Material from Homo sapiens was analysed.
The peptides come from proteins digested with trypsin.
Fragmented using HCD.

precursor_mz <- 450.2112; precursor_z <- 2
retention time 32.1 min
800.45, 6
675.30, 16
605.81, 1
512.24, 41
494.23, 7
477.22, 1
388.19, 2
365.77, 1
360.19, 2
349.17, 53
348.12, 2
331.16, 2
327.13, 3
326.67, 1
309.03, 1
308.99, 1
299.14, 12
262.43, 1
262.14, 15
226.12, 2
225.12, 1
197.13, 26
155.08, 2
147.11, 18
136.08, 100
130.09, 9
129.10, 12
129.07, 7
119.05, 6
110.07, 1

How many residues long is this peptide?
7 residues long.

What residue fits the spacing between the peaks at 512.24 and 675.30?
With a residue mass of 163.06, tyrosine (Y) matches the gap of 163.06.

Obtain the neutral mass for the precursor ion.
M = (m/z − 1.00728) × 2 = 898.408 Da.

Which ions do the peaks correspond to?
y1 at 147.11, y2 at 262.14, y3 at 349.17, y4 at 512.24, y5 at 675.30, b2 at 225.12, b3 at 388.19, y1-H2O at 129.10, y1-NH3 at 130.09, y3-H2O at 331.16, y4-H2O at 494.23, a2 at 197.13, a3 at 360.19, internal YY-CO at 299.14, internal YY at 327.13, Imm-Y at 136.08

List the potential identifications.
  [-17.0265]-QIYYSDK | 0.99